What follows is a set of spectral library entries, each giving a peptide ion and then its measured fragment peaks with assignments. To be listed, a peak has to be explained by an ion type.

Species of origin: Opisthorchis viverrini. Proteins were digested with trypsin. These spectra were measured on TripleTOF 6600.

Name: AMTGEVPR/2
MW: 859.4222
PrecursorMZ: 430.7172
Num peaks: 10
175.091 100 a2
272.171 40 y2
304.133 27 b3
371.241 33 y3
386.201 41 y7-H2O 2+
421.714 100 prec-H2O 2+
500.288 27 y4
539.293 15 y5-H2O
557.302 73 y5
658.351 46 y6
Estimated probability: 0.99

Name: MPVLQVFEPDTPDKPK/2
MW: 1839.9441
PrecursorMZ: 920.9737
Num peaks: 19
242.149 15 int(LQ)
244.168 22 y2
310.216 41 int(PVL)
328.174 53 b3
441.246 13 b4
569.315 48 b5
584.334 40 y5
636.834 15 y11 2+
668.372 67 b6
685.391 88 y6
855.447 27 y15 2+
897.475 100 y8
911.974 27 prec-H2O 2+
1008.498 13 y9-H2O
1026.512 59 y9
1156.574 20 b10
1173.581 100 y10
1272.659 80 y11
1383.692 13 y12-NH3
Estimated probability: 0.99